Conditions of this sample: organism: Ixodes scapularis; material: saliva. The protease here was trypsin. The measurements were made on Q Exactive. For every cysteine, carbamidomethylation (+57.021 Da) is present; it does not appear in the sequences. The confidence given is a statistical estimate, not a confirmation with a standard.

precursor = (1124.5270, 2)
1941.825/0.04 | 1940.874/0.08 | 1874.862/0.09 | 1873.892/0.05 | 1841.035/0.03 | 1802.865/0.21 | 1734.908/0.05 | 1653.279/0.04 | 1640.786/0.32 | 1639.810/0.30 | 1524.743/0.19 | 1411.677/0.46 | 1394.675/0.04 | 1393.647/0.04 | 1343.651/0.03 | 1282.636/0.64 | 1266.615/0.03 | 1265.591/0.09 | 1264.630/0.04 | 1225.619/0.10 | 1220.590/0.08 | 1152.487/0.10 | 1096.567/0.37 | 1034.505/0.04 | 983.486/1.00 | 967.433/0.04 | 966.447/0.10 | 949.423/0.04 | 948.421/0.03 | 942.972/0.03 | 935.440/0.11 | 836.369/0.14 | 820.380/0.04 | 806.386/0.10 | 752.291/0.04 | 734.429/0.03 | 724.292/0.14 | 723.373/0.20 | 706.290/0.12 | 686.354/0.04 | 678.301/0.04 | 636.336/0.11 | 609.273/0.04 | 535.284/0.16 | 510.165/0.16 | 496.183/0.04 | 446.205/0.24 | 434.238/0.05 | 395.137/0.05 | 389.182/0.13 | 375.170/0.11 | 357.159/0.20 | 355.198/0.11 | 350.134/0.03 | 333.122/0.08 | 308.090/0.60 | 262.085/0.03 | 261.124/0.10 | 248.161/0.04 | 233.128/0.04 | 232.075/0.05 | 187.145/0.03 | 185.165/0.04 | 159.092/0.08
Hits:
- LTCAYDLEGELPYSTTWTK (prob. 99%)
Modified residues: only the fixed ones | Mass error: -0.5 ppm | Bond coverage: 14 of 18 | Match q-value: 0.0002 | Protein: Beat protein, putative (IscW_ISCW006655, B7PNM4) | Protein's organism: Ixodes scapularis
Peak assignments: 248.161 [y2], 434.238 [y3], 535.284 [y4], 636.336 [y5], 723.373 [y6], 983.486 [y8], 1096.567 [y9], 1225.619 [y10], 1282.636 [y11], 1411.677 [y12], 1524.743 [y13], 1639.810 [y14], 820.380 [y14^2+], 1802.865 [y15], 1873.892 [y16], 375.170 [b3], 446.205 [b4], 609.273 [b5], 724.292 [b6], 1152.487 [b10], 1265.591 [b11], 966.447 [y8-NH3], 1264.630 [y11-H2O], 1393.647 [y12-H2O], 1394.675 [y12-NH3], 357.159 [b3-H2O], 706.290 [b6-H2O], 948.421 [b8-H2O], 187.145 [a2], 232.075 [int CA], 233.128 [int PY-CO], 261.124 [int PY], 262.085 [int TC], 333.122 [int TCA], 350.134 [int AYD], 389.182 [int TTW], 395.137 [int CAY], 496.183 [int TCAY], 510.165 [int CAYD], 159.092 [immonium W], 949.423 [b8-H2O isotope]